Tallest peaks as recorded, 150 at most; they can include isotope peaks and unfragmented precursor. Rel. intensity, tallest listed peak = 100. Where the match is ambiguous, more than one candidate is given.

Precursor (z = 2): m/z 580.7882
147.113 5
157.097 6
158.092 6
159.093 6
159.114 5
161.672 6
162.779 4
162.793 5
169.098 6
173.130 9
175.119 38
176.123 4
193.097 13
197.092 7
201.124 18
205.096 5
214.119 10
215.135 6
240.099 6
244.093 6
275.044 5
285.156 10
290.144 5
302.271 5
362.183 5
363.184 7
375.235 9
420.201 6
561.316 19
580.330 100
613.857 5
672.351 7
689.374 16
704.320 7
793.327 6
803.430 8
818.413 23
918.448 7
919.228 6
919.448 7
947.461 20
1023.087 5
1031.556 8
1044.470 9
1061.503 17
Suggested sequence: VNEEQWSLR (99%)
Chemical formula: C50H77N15O17 | Theoretical neutral mass: 1159.5622 Da | Matched intensity: 45% | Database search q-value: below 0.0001 | Species: Homo sapiens | Measured neutral mass: 1159.562 Da
Annotation:
175.12,y1
375.24,y3
561.32,y4
689.37,y5
818.41,y6
947.46,y7
1061.50,y8
214.12,b2
158.09,y1-NH3
672.35,y5-NH3
1044.47,y8-NH3
197.09,b2-NH3
173.13,internal SL-CO
201.12,internal SL
244.09,internal NE
159.09,immonium W
176.12,y1 13C

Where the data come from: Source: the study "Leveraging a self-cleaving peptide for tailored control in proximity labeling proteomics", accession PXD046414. Organism of origin: Homo sapiens. Cleavage enzyme: trypsin. The data come from Q Exactive HF. Charge deconvolution was applied to those fragments whose charge was readable.